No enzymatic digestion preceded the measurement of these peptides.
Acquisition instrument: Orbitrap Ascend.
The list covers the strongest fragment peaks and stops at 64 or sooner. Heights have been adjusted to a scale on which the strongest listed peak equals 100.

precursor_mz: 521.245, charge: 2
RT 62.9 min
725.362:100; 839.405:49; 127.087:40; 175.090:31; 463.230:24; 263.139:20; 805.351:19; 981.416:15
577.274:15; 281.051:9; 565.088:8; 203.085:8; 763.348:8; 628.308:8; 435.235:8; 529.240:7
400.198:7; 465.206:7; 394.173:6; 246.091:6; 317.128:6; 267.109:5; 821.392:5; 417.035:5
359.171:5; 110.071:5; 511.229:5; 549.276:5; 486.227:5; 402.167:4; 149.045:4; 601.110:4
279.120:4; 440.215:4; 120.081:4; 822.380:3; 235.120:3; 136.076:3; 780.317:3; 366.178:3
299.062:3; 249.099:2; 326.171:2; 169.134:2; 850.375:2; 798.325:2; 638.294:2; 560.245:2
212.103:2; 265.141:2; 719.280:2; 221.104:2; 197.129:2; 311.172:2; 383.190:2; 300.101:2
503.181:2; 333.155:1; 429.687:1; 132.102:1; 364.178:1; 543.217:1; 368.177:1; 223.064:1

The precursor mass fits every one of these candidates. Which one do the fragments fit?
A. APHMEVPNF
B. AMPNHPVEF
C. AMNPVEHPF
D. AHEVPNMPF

C. Matched b and y fragment ions: 1 for A, 3 for B, 8 for C and 2 for D.

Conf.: high
Fragment matches: 110.07 [Imm-H], 120.08 [Imm-F], 169.13 [internal-PV-CO], 175.09 [a2], 197.13 [internal-PV], 203.09 [b2], 212.10 [internal-NP], 235.12 [internal-HP], 246.09 [internal-MN], 249.10 [internal-EH-H2O], 263.14 [y2], 267.11 [internal-EH], 300.10 [b3-NH3], 311.17 [internal-NPV], 317.13 [b3], 326.17 [internal-PVE], 366.18 [internal-VEH], 400.20 [y3], 440.22 [internal-NPVE], 463.23 [internal-PVEH], 511.23 [y4-H2O], 529.24 [y4], 628.31 [y5], 725.36 [y6], 821.39 [y7-H2O], 822.38 [y7-NH3], 839.41 [y7]